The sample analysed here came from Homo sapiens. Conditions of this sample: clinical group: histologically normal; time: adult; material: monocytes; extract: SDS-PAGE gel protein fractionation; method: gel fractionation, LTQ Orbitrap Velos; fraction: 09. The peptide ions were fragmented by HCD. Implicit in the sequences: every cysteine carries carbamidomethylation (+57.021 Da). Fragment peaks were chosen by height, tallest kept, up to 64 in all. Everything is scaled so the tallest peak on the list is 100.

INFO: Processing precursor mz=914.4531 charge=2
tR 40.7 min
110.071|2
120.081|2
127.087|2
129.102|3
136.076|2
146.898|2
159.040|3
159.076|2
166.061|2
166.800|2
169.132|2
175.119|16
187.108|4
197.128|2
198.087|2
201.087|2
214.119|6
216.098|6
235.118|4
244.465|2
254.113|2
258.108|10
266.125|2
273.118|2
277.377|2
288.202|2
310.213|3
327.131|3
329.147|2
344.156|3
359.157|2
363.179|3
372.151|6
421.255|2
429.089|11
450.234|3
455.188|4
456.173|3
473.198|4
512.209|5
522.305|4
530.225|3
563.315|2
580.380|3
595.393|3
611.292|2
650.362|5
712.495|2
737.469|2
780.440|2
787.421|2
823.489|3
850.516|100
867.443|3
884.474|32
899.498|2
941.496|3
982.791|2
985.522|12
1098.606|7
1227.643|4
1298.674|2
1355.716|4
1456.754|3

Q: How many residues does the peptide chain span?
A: 16 amino acid residues.

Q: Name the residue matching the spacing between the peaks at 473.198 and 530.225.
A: Gap: 57.027 | Match: glycine (G) | Residue mass: 57.021

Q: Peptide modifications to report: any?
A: Yes, the peptide carries carbamylation on the N-terminus.

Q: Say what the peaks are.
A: 884.474 (y7); 175.119 (y1); 985.522 (y8); 258.108 (b2); 1098.606 (y9); 216.098 (internal NT); 214.119 (internal VN); 372.151 (b3); 512.209 (b5-H2O); 650.362 (y5); 1227.643 (y10); 235.118 (internal PH); 522.305 (y4); 455.188 (b4-H2O); 1355.716 (y12); 473.198 (b4); 344.156 (a3); 530.225 (b5); 159.040 (b1); 867.443 (y7-NH3); 1456.754 (y13); 363.179 (internal PHQ); 456.173 (b4-NH3); 1298.674 (y11); 198.087 (internal NT-H2O); 120.081 (immonium F); 273.118 (internal NTG); 421.255 (y3); 266.125 (internal HQ); 159.076 (internal TG); 787.421 (y6); 611.292 (internal PHQTF); 110.071 (immonium H); 359.157 (internal TGAE); 201.087 (internal AE)

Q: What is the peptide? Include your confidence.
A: (carb)-DVNTGAELTPHQTFVR, 0.99

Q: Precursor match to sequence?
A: Error +0.3 ppm vs. calculated m/z 914.4528.

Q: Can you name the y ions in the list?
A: y1, y3, y4, y5, y6, y7, y8, y9, y10, y11, y12 and y13.

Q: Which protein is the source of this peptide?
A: Dolichyl-diphosphooligosaccharide--protein glycosyltransferase subunit 2 (RPN2, P04844), residues 422 to 437.

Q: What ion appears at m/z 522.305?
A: The signal at m/z 522.305 is annotated y4: the last 4 residues (TFVR), charge 1+.